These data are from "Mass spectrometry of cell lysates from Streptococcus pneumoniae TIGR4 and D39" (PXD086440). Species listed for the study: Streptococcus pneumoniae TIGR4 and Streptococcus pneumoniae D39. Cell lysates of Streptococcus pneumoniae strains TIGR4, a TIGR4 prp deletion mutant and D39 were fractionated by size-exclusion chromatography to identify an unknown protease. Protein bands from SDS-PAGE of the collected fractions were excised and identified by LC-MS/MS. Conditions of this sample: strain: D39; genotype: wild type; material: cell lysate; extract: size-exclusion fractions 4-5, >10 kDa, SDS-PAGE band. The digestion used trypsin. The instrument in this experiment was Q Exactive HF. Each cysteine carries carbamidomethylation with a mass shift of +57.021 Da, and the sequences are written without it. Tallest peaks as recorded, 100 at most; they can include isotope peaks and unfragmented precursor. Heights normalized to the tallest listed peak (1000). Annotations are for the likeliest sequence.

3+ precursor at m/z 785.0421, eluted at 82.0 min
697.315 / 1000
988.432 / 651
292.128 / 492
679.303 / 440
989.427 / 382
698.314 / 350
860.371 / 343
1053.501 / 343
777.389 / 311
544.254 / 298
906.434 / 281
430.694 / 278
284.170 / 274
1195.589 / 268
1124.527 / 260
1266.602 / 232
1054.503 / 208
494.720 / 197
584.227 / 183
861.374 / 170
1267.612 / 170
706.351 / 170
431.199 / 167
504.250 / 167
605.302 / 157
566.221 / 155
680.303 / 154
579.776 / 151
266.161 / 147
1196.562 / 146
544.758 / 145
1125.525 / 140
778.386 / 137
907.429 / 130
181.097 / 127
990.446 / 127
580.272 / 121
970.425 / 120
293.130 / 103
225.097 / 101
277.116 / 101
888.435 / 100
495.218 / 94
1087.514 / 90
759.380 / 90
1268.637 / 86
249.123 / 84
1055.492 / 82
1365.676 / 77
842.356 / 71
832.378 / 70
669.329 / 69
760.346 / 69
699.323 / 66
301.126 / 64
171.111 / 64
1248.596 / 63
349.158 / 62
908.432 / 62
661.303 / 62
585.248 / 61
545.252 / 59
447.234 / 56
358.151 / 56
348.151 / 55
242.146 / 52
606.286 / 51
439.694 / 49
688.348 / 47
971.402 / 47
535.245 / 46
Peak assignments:
int(VA) 171.111
b_2 225.097
int(FE-CO) 249.123
y_2-H2O 266.161
int(FE) 277.116
y_2 284.170
int(YQ) 292.128
int(YQ) 13C 293.130
int(YH) 301.126
int(AFE) 348.151
b_6²⁺ 349.158
int(GYH) 358.151
b_7²⁺ 430.694
b_7²⁺ 13C 431.199
y_3 447.234
b_8²⁺ 494.720
b_8²⁺ 13C 495.218
y_4 504.250
b_9-H2O²⁺ 535.245
b_9²⁺ 544.254
b_9²⁺ 13C 544.758
b_5-H2O 566.221
b_10²⁺ 579.776
b_10²⁺ 13C 580.272
b_5 584.227
y_5 605.302
b_11-H2O²⁺ 606.286
b_6-H2O 679.303
b_6-H2O 13C 680.303
y_6-H2O 688.348
b_6 697.315
b_6 13C 698.314
b_6 13C2 699.323
y_6 706.351
y_7-H2O 759.380
y_7-NH3 760.346
y_7 777.389
y_7 13C 778.386
a_7 832.378
b_7-H2O 842.356
b_7 860.371
b_7 13C 861.374
y_8-H2O 888.435
y_8 906.434
b_8-H2O 970.425
b_8-NH3 971.402
b_8 988.432
y_9 1053.501
y_9 13C 1054.503
b_9 1087.514
y_10 1124.527
y_10 13C 1125.525
y_11 1195.589
y_12-H2O 1248.596
y_12 1266.602
y_12 13C 1267.612
y_13 1365.676
Sequence: HSEETIYQVAAAFEATTGYHK (0.99)
Precursor error: +0.9 ppm
Matched intensity: 87%
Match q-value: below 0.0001
Precursor neutral mass: 2352.104 Da
Order not fixed by the main ion series: H1-S2, E3-T5, H20-K21